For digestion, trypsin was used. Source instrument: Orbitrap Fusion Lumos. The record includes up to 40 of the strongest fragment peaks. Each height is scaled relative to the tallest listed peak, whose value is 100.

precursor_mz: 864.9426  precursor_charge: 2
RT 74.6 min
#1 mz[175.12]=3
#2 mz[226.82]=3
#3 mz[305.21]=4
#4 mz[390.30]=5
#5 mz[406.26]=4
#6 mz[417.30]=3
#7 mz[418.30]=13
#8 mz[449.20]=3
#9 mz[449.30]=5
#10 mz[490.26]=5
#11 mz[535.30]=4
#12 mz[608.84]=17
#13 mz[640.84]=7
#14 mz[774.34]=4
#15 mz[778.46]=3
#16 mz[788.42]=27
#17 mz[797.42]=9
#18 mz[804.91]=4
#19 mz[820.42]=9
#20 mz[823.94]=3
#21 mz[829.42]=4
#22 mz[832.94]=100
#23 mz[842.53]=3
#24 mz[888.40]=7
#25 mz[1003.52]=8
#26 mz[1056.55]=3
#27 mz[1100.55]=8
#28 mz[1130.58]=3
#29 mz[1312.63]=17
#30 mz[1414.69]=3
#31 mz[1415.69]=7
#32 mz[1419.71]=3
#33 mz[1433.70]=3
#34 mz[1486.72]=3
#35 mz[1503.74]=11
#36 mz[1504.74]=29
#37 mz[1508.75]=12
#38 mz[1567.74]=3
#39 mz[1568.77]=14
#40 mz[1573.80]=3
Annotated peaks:
y4 449.20
b1 406.26
b2 535.30
b8++ 640.84
b11++ 820.42
y10-CH4SO 1130.58
prec-CH4SO++ 832.94
intact tag 305.21
What it could be:
#1 (+304.21)-TETM(+15.99)ILRDPFDA	probable, 90%
Molecular formula: C69[13C]7H122N16[15N]2O25S
Monoisotopic mass: 1727.8725 Da
Probably co-isolated: (+304.21)-LPDLVPGEDVTDR (2+), giving y1 175.12, y4 490.26, b5 842.53, y8 888.40, y10 1100.55, y12 1312.63